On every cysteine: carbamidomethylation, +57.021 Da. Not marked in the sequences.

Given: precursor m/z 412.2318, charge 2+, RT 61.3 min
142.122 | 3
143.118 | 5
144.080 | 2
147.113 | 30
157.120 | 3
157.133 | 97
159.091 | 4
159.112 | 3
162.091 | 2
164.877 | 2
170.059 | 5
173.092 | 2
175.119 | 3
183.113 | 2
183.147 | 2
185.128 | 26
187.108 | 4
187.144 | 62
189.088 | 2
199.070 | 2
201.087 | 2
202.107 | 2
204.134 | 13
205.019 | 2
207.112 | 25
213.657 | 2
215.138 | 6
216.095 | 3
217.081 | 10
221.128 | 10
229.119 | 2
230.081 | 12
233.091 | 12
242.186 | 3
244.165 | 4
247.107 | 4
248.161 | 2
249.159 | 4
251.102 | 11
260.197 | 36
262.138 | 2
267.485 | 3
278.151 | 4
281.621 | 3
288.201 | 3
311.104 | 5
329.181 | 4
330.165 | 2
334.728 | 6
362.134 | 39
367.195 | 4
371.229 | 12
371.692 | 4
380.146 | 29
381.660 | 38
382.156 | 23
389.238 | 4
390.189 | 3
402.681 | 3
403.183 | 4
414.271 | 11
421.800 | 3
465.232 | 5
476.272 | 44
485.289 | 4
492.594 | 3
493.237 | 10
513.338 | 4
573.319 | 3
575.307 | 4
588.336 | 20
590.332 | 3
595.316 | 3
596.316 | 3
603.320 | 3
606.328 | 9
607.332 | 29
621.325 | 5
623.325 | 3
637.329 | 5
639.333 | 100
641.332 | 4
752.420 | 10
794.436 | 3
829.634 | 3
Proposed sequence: ALYSEIK, probability 99%
PTMs: none
Elemental formula: C38H62N8O12
Calculated mass: 822.4487 Da
Explained intensity: 48%
Bond coverage: 6 of 6
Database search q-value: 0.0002
From protein: Schlafen group 3-like DNA/RNA helicase domain-containing protein (Bd2676, Q6MJU2)
Protein positions: 475-481
Taxon: Bdellovibrio bacteriovorus
Neutral mass: 822.449 Da
Peak labels: 147.113 [y1], 157.133 [a2], 185.128 [b2], 242.186 [y2-H2O], 260.197 [y2], 330.165 [internal SEI], 362.134 [internal YSE-H2O], 371.229 [y3-H2O], 380.146 [internal YSE], 389.238 [y3], 476.272 [y4], 621.325 [y5-H2O], 639.333 [y5], 752.420 [y6]

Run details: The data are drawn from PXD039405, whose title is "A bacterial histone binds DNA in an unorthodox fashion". The study tests whether the histone-fold protein Bd0055 is an abundant chromatin component in the predatory bacterium Bdellovibrio bacteriovorus. Label-free proteomics was done on whole cell extracts of attack-phase cells and on sucrose-gradient fractions (soluble top fraction versus nucleoid fraction) to measure protein abundance and nucleoid enrichment. This deposit holds whole cell extract runs and top-fraction runs, each in duplicate. Experimental condition: organism: Bdellovibrio bacteriovorus; material: cells; extract: whole cell extract; method: Q Exactive, HCD, 120 min gradient. Enzyme: trypsin. Fragmentation method: HCD.